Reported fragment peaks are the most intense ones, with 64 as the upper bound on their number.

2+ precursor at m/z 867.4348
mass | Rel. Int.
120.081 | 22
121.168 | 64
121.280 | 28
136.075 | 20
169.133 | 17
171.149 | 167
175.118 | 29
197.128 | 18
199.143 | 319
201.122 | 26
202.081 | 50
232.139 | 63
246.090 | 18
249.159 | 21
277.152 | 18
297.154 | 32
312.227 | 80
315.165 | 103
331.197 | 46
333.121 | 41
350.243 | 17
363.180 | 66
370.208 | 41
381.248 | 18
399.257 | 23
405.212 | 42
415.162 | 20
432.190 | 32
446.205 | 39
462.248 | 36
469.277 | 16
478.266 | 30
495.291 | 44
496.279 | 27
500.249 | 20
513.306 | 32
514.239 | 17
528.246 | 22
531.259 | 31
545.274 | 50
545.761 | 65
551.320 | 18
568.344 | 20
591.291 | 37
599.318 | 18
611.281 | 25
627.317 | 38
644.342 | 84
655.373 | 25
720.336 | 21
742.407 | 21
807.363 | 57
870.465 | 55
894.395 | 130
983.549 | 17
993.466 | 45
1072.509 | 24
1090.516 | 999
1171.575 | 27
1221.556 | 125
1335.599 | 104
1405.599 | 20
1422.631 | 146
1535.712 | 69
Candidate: VVLSNMPVSSEEVMGR (99%)
Modifications: none | Chemical formula: C72H124N20O25S2 | Monoisotopic mass: 1732.8488 Da | Precursor mass error: +3.6 ppm | Explained intensity: 81% | Cleavages seen: 14 of 15 | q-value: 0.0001 | Protein: Aminopeptidase (AXG93_1193s1200, A0A176WNE6) | Protein's organism: Marchantia polymorpha
Interpreted peaks:
y10	1090.516
b2	199.143
a2	171.149
y13	1422.631
y8	894.395
y11	1221.556
y12	1335.599
int(LSN)	315.165
b6	644.342
b3	312.227
y14	1535.712
y3	363.180
y10(2+)	545.761
y2	232.139
y7	807.363
int(SN)	202.081
y9	993.466
b5-H2O	495.291
int(SNM)	333.121
int(LSNM)	446.205
b6-NH3	627.317
y5	591.291
y4	462.248
int(LSN-H2O)	297.154
b5	513.306
y1	175.118
b5-NH3	496.279
int(LS)	201.122
y11(2+)	611.281
y10-H2O	1072.509
b4	399.257
y6	720.336
y13-NH3	1405.599
int(PV)	197.128
b4-H2O	381.248
int(NM)	246.090
int(PV-CO)	169.133

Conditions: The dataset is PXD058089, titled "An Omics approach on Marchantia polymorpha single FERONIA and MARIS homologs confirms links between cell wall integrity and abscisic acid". Sample species: Marchantia polymorpha. Sample conditions: run type: fraction series; material: thallus with rhizoids; pooled conditions: Tak-1, Tak-2, Mpfer-1, Mpmri-1; extract: strong cation exchange fractionation; fraction: SCX fraction 6. Protein cleavage by trypsin. The measurements used Q Exactive Plus as the mass spectrometer and HCD for fragmentation.